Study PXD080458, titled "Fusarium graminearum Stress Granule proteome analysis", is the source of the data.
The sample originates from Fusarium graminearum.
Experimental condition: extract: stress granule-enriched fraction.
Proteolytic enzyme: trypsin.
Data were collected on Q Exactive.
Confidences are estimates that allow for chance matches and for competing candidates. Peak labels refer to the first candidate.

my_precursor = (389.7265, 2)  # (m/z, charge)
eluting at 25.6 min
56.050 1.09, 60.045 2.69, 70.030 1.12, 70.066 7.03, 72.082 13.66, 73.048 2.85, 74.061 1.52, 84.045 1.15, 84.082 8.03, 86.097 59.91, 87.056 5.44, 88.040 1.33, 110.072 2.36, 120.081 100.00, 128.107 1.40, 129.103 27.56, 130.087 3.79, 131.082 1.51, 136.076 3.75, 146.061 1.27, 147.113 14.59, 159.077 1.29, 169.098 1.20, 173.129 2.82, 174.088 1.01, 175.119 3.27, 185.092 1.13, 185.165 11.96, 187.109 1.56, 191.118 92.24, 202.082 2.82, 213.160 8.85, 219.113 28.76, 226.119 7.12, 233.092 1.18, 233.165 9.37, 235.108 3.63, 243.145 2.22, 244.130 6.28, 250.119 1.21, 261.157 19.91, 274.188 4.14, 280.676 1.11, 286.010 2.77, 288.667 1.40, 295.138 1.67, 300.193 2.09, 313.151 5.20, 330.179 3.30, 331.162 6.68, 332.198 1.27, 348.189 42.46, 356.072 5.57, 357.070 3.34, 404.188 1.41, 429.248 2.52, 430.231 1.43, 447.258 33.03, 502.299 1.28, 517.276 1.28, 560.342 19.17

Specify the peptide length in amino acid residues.
Number of residues: 7.

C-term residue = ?
It is lysine (K).

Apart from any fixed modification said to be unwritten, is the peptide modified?
No modification to report.

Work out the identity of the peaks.
y1 = 147.113, y2 = 261.157, y3 = 348.189, y4 = 447.258, y5 = 560.342, y5++ = 280.676, b2 = 219.113, b3 = 332.198, y1-H2O = 129.103, y1-NH3 = 130.087, y2-H2O = 243.145, y2-NH3 = 244.130, y3-H2O = 330.179, y3-NH3 = 331.162, y4-H2O = 429.248, y4-NH3 = 430.231, a2 = 191.118, int. VS-H2O = 169.098, int. SN-CO = 174.088, int. IV-CO = 185.165, int. VS = 187.109, int. SN = 202.082, int. IV = 213.160, int. IVS = 300.193, Imm-S = 60.045, Imm-V = 72.082, Imm-K-NH3 = 84.082, Imm-L/I = 86.097, Imm-N = 87.056, Imm-F = 120.081

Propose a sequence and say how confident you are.
AFIVSNK - 99%

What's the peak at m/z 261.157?
The ion y2 accounts for m/z 261.157: the last 2 residues (NK), charge 1+.

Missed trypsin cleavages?
No missed cleavages.